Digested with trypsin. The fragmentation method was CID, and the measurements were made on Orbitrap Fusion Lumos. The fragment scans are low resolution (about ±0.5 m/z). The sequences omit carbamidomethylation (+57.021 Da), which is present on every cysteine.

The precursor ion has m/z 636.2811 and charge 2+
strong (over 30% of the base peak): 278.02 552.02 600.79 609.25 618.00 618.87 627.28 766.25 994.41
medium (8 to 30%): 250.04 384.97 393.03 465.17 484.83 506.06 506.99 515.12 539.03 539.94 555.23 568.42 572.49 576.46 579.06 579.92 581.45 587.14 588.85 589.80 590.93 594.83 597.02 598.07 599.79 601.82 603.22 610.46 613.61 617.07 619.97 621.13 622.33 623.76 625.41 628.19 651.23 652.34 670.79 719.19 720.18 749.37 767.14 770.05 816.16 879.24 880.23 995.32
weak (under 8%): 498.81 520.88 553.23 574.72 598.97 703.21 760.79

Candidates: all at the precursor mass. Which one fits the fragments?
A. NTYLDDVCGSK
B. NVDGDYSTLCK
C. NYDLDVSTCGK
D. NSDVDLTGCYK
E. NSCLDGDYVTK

Chosen: C (NYDLDVSTCGK). The matched b and y ions number 1 for A, 2 for B, 12 for C, 2 for D and 3 for E.

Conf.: very strong
Fragment matches: 250.04 is a2+ | 278.02 is b2+ | 393.03 is b3+ | 465.17 is y4+ | 506.06 is b4+ | 552.02 is y5+ | 603.22 is b5-H2O+ | 627.28 is precursor-H2O++ | 651.23 is y6+ | 652.34 is y6+ iso1 | 703.21 is b6-NH3+ | 766.25 is y7+ | 767.14 is y7+ iso1 | 879.24 is y8+ | 880.23 is y8+ iso1 | 994.41 is y9+ | 995.32 is y9+ iso1